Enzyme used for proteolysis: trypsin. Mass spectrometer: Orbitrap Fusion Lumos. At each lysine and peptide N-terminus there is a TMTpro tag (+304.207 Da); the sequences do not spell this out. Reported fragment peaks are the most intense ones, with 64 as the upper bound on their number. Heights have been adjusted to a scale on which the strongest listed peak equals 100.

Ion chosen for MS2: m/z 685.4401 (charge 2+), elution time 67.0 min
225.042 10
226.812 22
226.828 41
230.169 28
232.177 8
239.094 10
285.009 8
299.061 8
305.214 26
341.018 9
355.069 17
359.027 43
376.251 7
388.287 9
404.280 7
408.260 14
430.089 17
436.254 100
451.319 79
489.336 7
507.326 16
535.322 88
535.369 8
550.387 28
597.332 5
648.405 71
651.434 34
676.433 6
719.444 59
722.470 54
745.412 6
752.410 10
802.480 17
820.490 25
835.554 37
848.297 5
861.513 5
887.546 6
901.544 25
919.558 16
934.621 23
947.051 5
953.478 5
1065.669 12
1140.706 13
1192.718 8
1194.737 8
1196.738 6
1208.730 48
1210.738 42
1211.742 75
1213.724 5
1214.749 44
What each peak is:
y1	451.319
y2	550.387
y3	651.434
y4	722.470
y5	835.554
y6	934.621
b1	436.254
b2	535.322
b3	648.405
b4	719.444
b5	820.490
b6	919.558
b5-18	802.480
b6-18	901.544
a1	408.260
a2	507.326
precursor-18^2+	676.433
whole tag	305.214
Hits:
* MVIATVK	near certain, 99%
PTMs: only the fixed ones
Molecular formula: C50[13C]14H114N10[15N]4O15S
Theoretical neutral mass: 1368.8660 Da
Mass error: -0.2 ppm
Cleavages seen: 6 of 6
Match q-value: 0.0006
Observed mass: 1368.866 Da